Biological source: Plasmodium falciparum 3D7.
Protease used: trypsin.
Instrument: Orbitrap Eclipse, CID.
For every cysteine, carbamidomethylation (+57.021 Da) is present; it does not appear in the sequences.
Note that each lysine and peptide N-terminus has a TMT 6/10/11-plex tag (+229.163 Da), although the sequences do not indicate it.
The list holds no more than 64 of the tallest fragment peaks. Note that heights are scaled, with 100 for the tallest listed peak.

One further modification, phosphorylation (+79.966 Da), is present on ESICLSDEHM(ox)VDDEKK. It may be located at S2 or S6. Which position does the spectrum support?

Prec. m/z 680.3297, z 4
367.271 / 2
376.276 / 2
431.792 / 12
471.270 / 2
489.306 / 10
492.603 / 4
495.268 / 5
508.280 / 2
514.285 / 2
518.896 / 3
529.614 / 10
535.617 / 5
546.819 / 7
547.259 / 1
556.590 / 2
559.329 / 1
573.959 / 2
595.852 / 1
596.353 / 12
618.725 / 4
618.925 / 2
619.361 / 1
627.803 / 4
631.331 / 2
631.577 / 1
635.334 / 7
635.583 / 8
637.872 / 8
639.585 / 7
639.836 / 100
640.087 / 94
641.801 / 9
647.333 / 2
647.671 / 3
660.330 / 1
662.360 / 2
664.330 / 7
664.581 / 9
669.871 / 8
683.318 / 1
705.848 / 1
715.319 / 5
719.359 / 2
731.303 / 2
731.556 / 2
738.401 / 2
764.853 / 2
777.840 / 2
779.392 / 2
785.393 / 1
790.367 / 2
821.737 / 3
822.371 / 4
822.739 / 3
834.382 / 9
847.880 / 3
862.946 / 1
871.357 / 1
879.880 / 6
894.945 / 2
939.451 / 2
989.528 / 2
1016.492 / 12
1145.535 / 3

Ion(s) b3 at 559.329 and b4 at 719.359: match for S6, no match for S2. Assigned site S6: ESICLS(ph)DEHM(ox)VDDEKK.

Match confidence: near certain
Fragment matches: 367.271 (y2^2), 376.276 (y1), 431.792 (y3^2), 489.306 (y4^2), 492.603 (y8^3), 535.617 (y9^3), 546.819 (y5^2), 559.329 (b3), 573.959 (y10^3), 596.353 (y6^2), 637.872 (y7-CH4SO^2), 641.801 (b9-H3PO4^2), 664.330 (precursor-CH4SO^4), 664.581 (precursor-CH4SO^4 M+1), 669.871 (y7^2), 715.319 (b10-H3PO4^2), 719.359 (b4), 738.401 (y8^2), 764.853 (b11-H3PO4^2), 822.371 (b12-H3PO4^2), 871.357 (b12^2), 879.880 (b13-H3PO4^2), 894.945 (y11-H3PO4^2), 1016.492 (b7-H3PO4), 1145.535 (b8-H3PO4)